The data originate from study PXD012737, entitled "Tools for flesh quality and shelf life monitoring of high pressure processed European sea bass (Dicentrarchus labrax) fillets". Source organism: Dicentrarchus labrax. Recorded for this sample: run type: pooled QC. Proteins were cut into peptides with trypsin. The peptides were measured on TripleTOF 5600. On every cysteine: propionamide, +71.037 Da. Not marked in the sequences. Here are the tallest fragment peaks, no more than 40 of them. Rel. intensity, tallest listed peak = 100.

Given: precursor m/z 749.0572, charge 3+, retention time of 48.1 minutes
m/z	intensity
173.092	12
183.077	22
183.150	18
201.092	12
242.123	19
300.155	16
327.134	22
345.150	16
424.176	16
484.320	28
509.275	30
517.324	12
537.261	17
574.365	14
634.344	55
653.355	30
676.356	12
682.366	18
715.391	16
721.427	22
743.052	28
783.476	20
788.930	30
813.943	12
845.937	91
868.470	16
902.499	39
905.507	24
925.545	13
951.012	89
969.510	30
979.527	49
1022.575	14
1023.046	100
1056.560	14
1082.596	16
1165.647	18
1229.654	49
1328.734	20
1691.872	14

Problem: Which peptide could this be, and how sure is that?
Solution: EASGPINFTVFLTM[+15.9949]FGEKLK
Probability correct: 0.99

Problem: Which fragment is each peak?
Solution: 1023.046: y18++, 845.937: y14++, 951.012: y16++, 979.527: y17++, 1229.654: y10, 902.499: y15++, 788.930: y13++, 653.355: y17+++, 969.510: y8, 743.052: precursor-H2O+++, 905.507: y8-CH4SO, 721.427: y6, 183.077: b2-H2O, 327.134: b4-H2O, 1328.734: y11, 682.366: y18+++, 537.261: b6-H2O, 868.470: y7, 424.176: b5-H2O, 715.391: y12++, 1082.596: y9, 574.365: y5, 173.092: a2